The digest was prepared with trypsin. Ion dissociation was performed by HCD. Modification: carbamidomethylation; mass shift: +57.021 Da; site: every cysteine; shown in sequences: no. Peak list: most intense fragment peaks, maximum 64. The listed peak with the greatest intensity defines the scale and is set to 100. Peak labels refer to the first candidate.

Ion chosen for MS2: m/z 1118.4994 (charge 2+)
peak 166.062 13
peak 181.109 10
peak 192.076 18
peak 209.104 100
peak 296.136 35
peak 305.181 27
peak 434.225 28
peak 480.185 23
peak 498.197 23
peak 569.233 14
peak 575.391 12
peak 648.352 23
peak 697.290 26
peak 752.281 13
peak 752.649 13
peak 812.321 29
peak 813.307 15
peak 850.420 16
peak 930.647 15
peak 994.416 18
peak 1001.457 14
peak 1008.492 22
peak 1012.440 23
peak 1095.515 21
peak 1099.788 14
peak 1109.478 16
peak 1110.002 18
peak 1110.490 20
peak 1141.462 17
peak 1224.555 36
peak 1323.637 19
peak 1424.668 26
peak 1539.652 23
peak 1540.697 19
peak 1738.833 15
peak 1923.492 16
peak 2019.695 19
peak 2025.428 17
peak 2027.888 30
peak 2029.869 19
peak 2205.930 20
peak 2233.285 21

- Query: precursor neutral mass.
  Applying (m/z − 1.00728) × 2 yields 2234.984 Da.

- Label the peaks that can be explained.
  209.10 = b2; 1224.56 = y12; 296.14 = b3; 2027.89 = y20; 812.32 = b8; 434.23 = y4; 305.18 = y3; 1424.67 = y14; 697.29 = b7; 498.20 = b5; 1012.44 = b10; 648.35 = y6; 480.19 = b5-H2O; 1008.49 = y10; 1095.52 = y11; 1323.64 = y13; 1110.00 = precursor-NH3 2+; 994.42 = b10-H2O; 1141.46 = b11; 1109.48 = precursor-H2O 2+; 850.42 = y8; 569.23 = b6; 181.11 = a2

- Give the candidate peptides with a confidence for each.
  AHSSDAQDTVESSASDTLESAK
Match probability: 0.99
Other contenders: none